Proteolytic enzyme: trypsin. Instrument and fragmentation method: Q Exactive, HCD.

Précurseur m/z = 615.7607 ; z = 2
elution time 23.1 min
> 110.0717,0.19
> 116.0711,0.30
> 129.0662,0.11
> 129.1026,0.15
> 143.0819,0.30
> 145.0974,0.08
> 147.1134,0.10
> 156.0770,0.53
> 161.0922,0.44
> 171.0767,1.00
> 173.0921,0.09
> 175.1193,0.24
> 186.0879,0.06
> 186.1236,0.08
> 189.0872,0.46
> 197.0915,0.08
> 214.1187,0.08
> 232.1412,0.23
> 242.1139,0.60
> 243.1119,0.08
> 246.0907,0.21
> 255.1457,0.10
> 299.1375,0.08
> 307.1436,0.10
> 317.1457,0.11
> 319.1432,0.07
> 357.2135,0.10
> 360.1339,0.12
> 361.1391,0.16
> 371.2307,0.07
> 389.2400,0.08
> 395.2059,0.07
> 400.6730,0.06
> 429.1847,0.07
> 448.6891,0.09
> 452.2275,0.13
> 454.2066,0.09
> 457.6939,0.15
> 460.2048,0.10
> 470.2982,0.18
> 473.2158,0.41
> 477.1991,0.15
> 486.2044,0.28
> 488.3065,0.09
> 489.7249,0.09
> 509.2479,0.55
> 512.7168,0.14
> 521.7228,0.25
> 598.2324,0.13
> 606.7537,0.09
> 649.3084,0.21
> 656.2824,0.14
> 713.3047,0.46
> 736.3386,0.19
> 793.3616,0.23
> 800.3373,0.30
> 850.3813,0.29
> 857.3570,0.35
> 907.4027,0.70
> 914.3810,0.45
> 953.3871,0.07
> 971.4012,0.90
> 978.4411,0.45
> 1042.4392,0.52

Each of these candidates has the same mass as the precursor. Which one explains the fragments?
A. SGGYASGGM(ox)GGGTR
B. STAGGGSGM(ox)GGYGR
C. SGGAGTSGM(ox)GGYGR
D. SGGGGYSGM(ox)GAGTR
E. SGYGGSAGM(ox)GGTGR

Answer: B, STAGGGSGM(ox)GGYGR.

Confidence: very high
Peaks accounted for:
| m/z | ion |
|---|---|
| 171.0767 | b2-H2O+ |
| 971.4012 | y11+ |
| 907.4027 | y11-CH4SO+ |
| 242.1139 | b3-H2O+ |
| 509.2479 | y5+ |
| 1042.4392 | y12+ |
| 713.3047 | y7+ |
| 189.0872 | b2+ |
| 914.3810 | y10+ |
| 978.4411 | y12-CH4SO+ |
| 161.0922 | a2+ |
| 857.3570 | y9+ |
| 800.3373 | y8+ |
| 850.3813 | y10-CH4SO+ |
| 486.2044 | y11++ |
| 521.7228 | y12++ |
| 175.1193 | y1+ |
| 793.3616 | y9-CH4SO+ |
| 232.1412 | y2+ |
| 649.3084 | y7-CH4SO+ |
| 736.3386 | y8-CH4SO+ |
| 457.6939 | y10++ |
| 477.1991 | y11-H2O++ |
| 512.7168 | y12-H2O++ |
| 656.2824 | y6+ |
| 452.2275 | y4+ |
| 317.1457 | b4+ |
| 129.0662 | int AG |
| 173.0921 | int TA |
| 489.7249 | y12-CH4SO++ |
| 454.2066 | y11-CH4SO++ |
| 448.6891 | y10-H2O++ |
| 606.7537 | prec-H2O++ |
| 145.0974 | int TA-CO |
| 299.1375 | b4-H2O+ |
| 429.1847 | y9++ |
| 395.2059 | y3+ |
| 953.3871 | y11-H2O+ |
| 400.6730 | y8++ |
| 186.0879 | int AGG |